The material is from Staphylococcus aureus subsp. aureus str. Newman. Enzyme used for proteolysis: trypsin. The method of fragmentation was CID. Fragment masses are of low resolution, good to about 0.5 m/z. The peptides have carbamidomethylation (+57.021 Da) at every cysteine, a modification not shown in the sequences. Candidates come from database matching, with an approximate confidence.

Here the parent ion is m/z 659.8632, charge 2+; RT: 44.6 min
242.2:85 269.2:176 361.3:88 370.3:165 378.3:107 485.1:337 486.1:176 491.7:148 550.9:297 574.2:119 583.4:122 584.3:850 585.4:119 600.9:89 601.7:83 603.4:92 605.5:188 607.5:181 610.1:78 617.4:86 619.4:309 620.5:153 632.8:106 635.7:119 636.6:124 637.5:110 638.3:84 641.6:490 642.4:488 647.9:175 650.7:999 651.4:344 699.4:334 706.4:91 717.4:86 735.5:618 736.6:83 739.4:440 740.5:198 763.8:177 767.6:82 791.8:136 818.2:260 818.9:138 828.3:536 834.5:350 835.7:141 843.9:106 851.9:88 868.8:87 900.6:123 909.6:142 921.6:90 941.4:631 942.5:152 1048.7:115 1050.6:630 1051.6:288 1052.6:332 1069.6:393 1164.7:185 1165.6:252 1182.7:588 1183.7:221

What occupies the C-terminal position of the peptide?
Lysine, written K.

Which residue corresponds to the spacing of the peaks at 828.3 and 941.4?
Peak-to-peak difference 113.1; matches leucine or isoleucine (L/I), residue mass 113.1.

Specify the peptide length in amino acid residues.
A total of 11 residues.

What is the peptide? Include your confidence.
- K[+8.0142]LQLEDVSENK[+8.0142] (prob. 0.99)

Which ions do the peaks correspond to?
y2 269.2
b3-17 361.3
b3 378.3
y4 485.1
y5 584.3
y5 13C 585.4
b5-17 603.4
precursor-18^2 650.7
y6 699.4
b6-18 717.4
b6 735.5
b6 13C 736.6
y7 828.3
b7 834.5
b7 13C 835.7
b8 921.6
y8 941.4
y8 13C 942.5
b9 1050.6
b9 13C 1051.6
y9 1069.6
b10 1164.7
y10-17 1165.6
y10 1182.7
y10 13C 1183.7

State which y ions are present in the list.
y2, y4, y5, y6, y7, y8, y9 and y10.

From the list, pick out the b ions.
b3, b6, b7, b8, b9 and b10.